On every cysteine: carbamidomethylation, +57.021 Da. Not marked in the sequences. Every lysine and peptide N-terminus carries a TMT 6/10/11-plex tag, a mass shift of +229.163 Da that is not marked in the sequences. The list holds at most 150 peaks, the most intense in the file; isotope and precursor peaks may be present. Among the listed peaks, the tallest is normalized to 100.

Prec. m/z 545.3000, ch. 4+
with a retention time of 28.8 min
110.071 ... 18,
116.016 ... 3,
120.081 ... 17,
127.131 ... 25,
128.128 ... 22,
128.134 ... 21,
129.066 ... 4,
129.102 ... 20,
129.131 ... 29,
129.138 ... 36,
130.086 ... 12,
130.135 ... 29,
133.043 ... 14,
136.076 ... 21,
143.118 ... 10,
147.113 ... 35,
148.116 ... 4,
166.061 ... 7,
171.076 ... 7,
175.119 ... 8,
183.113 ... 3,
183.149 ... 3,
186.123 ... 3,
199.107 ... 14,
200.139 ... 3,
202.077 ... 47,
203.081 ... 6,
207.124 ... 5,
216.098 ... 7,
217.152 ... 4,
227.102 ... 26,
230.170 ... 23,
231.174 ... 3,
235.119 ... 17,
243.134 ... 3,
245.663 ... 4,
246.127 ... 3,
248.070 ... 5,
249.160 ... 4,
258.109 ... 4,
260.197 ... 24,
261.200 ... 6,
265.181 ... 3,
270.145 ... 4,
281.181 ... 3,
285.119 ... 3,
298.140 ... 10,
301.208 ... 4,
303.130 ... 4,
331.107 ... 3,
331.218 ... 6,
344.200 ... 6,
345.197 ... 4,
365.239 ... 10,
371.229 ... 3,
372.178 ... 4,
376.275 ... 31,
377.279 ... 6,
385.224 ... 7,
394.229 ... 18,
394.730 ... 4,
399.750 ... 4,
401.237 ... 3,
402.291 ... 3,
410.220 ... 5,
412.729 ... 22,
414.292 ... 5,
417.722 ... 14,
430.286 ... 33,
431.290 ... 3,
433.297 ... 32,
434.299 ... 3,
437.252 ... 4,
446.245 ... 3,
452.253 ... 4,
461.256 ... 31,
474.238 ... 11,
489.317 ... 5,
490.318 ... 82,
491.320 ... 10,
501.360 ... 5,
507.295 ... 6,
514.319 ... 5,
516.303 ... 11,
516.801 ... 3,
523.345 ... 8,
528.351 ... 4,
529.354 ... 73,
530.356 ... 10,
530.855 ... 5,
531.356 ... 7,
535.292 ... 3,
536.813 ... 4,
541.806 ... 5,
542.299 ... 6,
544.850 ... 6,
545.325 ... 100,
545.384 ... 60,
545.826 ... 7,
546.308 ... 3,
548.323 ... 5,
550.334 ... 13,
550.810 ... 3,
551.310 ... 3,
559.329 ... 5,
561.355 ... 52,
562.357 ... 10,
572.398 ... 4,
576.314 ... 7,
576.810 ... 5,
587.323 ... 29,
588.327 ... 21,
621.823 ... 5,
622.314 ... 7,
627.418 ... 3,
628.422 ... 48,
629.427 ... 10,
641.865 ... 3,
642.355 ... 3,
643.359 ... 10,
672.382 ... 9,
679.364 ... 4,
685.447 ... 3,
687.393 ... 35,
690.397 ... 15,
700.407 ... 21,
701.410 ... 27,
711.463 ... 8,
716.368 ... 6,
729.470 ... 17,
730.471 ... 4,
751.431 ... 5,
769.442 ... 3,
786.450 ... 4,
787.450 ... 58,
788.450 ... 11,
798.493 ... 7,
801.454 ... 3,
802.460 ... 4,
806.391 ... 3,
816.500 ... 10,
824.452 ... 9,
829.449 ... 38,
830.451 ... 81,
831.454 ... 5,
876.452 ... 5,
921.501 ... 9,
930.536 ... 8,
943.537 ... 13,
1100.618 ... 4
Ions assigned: 376.275 (y1) | 433.297 (y2) | 217.152 (y2^2) | 490.318 (y3) | 245.663 (y3^2) | 561.355 (y4) | 281.181 (y4^2) | 690.397 (y5) | 787.450 (y6) | 394.229 (y6^2) | 331.218 (b1) | 430.286 (b2) | 529.354 (b3) | 628.422 (b4) | 729.470 (b5) | 816.500 (b6) | 930.536 (b7) | 672.382 (y5-H2O) | 769.442 (y6-H2O) | 385.224 (y6-H2O^2) | 711.463 (b5-H2O) | 798.493 (b6-H2O) | 1100.618 (b9-H2O) | 402.291 (a2) | 501.360 (a3) | 258.109 (int EAG) | 285.119 (int TSN-H2O) | 298.140 (int PEA) | 303.130 (int TSN) | 133.043 (imm C(cam)) | 230.170 (cleaved tag) | 127.131 (tag reporter) | 128.128 (tag reporter) | 128.134 (tag reporter) | 129.131 (tag reporter) | 129.138 (tag reporter) | 130.135 (tag reporter) | 231.174 (cleaved tag M+1) | 377.279 (y1 M+1) | 394.730 (y6^2 M+1) | 431.290 (b2 M+1) | 434.299 (y2 M+1) | 491.320 (y3 M+1) | 530.356 (b3 M+1) | 531.356 (b3 M+2) | 562.357 (y4 M+1) | 629.427 (b4 M+1) | 730.471 (b5 M+1) | 788.450 (y6 M+1)
Rank 1: TVVVTSNTSCLPEAGGK (confidence 0.99)
PTMs: only the fixed ones
Cleavages seen: 13 of 16
Neutral mass: 2177.171 Da
Order taken from the database: T8-L11

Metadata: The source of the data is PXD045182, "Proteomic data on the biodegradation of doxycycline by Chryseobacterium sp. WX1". Organism of origin: Chryseobacterium sp. P567. The peptides come from proteins digested with trypsin. Instrument and fragmentation method: Orbitrap Exploris 480, HCD.